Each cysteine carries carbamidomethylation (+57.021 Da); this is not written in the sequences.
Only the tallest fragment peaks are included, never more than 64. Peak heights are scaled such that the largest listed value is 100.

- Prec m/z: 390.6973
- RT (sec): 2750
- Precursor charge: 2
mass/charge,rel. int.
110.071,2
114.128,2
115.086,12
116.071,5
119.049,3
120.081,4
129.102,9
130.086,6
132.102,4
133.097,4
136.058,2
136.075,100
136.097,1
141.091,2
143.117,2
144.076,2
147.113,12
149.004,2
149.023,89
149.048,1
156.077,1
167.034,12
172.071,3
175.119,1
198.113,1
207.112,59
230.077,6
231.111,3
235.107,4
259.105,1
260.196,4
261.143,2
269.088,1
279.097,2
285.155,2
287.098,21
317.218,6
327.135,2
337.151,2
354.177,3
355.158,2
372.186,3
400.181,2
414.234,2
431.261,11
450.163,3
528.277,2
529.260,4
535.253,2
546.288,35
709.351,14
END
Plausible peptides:
- AYDNGIK (0.99)
Molecular formula: C34H53N9O12
Calculated monoisotopic mass: 779.3814 Da
Precursor error: -1.7 ppm
Intensity explained: 65%
Bonds covered: 6 of 6
Species: Homo sapiens
Precursor neutral mass: 779.380 Da
Specificity: one end was not made by the enzyme
Residues the ladder does not order: none
Marked peaks:
- imm Y, 136.075
- a2, 207.112
- y5, 546.288
- internal DNG, 287.098
- y6, 709.351
- y1, 147.113
- y4, 431.261
- y1-H2O, 129.102
- internal DN, 230.077
- y1-NH3, 130.086
- y3, 317.218
- y5-NH3, 529.260
- y2, 260.196
- b2, 235.107
- internal NG, 172.071
- internal YDNG, 450.163
- internal DNGI, 400.181
- internal NG-CO, 144.076
- y4-NH3, 414.234
- internal YD, 279.097
- internal NGI, 285.155
- y5-H2O, 528.277

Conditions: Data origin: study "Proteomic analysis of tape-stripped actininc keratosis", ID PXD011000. The sample was taken from Homo sapiens. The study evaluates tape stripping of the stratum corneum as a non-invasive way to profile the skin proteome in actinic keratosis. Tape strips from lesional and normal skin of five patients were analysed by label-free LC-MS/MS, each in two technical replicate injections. Experimental condition: material: tape-stripped skin stratum corneum; clinical group: actinic keratosis. Enzyme: trypsin. These are HCD spectra acquired on Q Exactive.